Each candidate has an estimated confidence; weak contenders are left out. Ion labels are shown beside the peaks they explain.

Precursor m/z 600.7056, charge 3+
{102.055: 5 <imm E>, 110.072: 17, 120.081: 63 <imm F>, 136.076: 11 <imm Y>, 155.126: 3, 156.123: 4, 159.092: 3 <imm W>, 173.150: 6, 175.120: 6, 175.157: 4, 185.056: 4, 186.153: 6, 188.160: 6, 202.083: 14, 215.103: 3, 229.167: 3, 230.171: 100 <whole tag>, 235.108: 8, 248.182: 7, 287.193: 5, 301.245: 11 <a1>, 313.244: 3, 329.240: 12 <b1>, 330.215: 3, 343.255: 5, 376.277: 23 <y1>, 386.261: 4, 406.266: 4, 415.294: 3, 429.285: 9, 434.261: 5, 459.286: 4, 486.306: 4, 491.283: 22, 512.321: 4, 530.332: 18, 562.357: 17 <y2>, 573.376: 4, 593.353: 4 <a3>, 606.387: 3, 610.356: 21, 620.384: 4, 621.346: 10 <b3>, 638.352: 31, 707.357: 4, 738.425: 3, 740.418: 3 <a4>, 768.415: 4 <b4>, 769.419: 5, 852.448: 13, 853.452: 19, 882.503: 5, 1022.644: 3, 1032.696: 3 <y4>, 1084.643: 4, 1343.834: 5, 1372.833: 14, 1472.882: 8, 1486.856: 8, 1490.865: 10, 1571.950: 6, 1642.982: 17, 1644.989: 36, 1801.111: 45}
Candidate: [TMT6plex]-VEYFLK[TMT6plex]WK[TMT6plex]
Certainty: 99%
Mods: a TMT 6/10/11-plex tag on the N-terminus, a TMT 6/10/11-plex tag on K6 and a TMT 6/10/11-plex tag on K8 | Elemental formula: C81[13C]12H141N14[15N]3O18 | Calculated mass: 1799.0954 Da | Bonds covered: 5 of 7 | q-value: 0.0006 | Protein match: Chromobox protein homolog 3 (CBX3, Q13185) | Organism: Homo sapiens | Measured neutral mass: 1799.095 Da | Residues the ladder does not order: E2-Y3, L5-K6

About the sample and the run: The sample material stems from Homo sapiens. Recorded for this sample: strain: iPSC line with NKX2-1 GFP and SFTPC tdTomato reporters; material: iPSC-derived alveolar epithelial type 2 cells; genotype: doxycycline-inducible KRAS G12D in AAVS1; extract: whole proteome; tmt mix: doxycycline vs vehicle. The protease used was trypsin. Data were collected on Q Exactive HF-X. Charge deconvolution was applied to those fragments whose charge was readable.